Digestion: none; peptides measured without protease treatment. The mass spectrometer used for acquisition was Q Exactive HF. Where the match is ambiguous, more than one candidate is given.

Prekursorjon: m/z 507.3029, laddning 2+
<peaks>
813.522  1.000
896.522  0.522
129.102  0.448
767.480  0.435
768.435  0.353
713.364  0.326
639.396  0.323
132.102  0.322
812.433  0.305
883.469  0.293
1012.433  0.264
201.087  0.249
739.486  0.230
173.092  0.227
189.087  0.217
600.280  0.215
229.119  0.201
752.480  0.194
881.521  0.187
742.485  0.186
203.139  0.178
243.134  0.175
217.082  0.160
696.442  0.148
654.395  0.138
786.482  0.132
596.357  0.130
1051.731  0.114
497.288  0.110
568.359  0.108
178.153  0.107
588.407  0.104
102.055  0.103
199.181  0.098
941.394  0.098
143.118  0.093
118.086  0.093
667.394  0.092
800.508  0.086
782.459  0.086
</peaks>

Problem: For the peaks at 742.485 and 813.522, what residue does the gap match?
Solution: That is a gap of 71.037, so it matches alanine (A) (residue mass 71.037).

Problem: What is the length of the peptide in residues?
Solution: Peptide length = 9 residues.

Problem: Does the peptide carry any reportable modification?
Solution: The answer is no.

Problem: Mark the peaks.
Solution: 118.086: y1, 742.485: y6, 813.522: y7, 201.087: b2, 654.395: b6, 767.480: b7, 896.522: b8, 229.119: y2-H2O, 173.092: a2, 739.486: a7, 102.055: Imm-E

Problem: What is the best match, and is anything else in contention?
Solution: AEALRLLEV
Probability: 99%
Apparently also in the isolation window: SEFVHIVAI, 2+, precursor 507.78. Ions: 132.102: y1, 203.139: y2, 217.082: b2, 600.280: b5, 713.364: b6, 812.433: b7, 883.469: b8